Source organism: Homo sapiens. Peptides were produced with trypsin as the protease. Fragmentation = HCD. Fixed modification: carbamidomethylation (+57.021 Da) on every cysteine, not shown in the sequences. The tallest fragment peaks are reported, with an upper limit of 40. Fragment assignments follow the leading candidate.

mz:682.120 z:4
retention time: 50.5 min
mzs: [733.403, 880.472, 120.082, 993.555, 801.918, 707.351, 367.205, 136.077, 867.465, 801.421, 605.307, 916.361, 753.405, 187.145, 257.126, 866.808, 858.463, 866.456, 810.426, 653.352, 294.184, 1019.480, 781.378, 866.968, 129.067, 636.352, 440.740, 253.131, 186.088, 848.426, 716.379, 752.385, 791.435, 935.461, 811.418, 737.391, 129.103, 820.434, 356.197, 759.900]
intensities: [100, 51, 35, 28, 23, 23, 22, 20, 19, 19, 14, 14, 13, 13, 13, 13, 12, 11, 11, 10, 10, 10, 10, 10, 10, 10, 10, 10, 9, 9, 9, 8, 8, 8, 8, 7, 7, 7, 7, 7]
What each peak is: {"y2 +FK": 294.184, "y5 +GRE": 636.352, "y6 +P": 733.403, "y6^2": 367.205, "y7 +F": 880.472, "y7^2": 440.740, "y8 +L": 993.555, "b2 +GA": 129.067, "b3 +G": 186.088, "b4 +A": 257.126, "b5 +V": 356.197, "b16^2": 759.900, "b17^2 +T": 810.426, "b18^2 +L": 866.968, "y1-H2O": 129.103, "b17-H2O^2": 801.421, "b17-NH3^2": 801.918, "b18-NH3^2": 858.463, "imm. F": 120.082, "b18^2 isotope": 867.465}
Peptide call: GAGAVIHTHSKAAVM(+15.99)ATLLFPGREFK [90%]
Modifications: oxidation on M15; Calculated mass: 2724.4534 Da; Protein: Methylthioribulose-1-phosphate dehydratase (APIP, Q96GX9); Taxon: Homo sapiens; Precursor neutral mass: 2724.451 Da; Stretches of unproven order: G1-A2, I6-A16, G22-E24, F25-K26